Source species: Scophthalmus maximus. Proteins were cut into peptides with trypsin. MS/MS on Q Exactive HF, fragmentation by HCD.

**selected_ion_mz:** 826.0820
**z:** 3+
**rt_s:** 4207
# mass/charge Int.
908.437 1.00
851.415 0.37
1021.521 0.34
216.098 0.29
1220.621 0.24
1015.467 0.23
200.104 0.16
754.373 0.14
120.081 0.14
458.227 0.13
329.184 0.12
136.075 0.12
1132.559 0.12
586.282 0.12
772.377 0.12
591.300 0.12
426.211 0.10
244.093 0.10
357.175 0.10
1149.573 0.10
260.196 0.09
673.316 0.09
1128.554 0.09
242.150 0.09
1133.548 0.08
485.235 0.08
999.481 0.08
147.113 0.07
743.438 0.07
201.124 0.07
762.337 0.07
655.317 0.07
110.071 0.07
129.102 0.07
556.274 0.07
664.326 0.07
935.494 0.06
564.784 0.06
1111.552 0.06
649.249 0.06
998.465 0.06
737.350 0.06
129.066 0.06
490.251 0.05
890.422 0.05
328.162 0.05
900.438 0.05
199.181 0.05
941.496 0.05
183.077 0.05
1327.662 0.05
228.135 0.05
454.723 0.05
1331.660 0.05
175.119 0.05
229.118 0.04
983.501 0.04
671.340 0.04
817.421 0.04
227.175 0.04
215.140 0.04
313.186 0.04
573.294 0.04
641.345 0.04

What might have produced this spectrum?
1. TNLEQSVQDLQAQLGPYTDDLK, 99%

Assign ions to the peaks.
y1-H2O = 129.102; imm. Y = 136.075; y1 = 147.113; QA internal = 200.104; DL-CO internal = 201.124; b2 = 216.098; NL internal = 228.135; DL internal = 229.118; LQ internal = 242.150; QD internal = 244.093; y2 = 260.196; LQA internal = 313.186; QAQ internal = 328.162; b3 = 329.184; NLE internal = 357.175; y7²⁺ = 426.211; y8²⁺ = 454.723; b4 = 458.227; NLEQ internal = 485.235; y4 = 490.251; y5-H2O = 573.294; b5 = 586.282; y5 = 591.300; b6 = 673.316; y6 = 754.373; b7 = 772.377; y7 = 851.415; y8-H2O = 890.422; b8 = 900.438; y8 = 908.437; b9 = 1015.467; y9 = 1021.521; b10 = 1128.554; y10-NH3 = 1132.559; y10 = 1149.573; y11 = 1220.621; b12 = 1327.662; y12-NH3 = 1331.660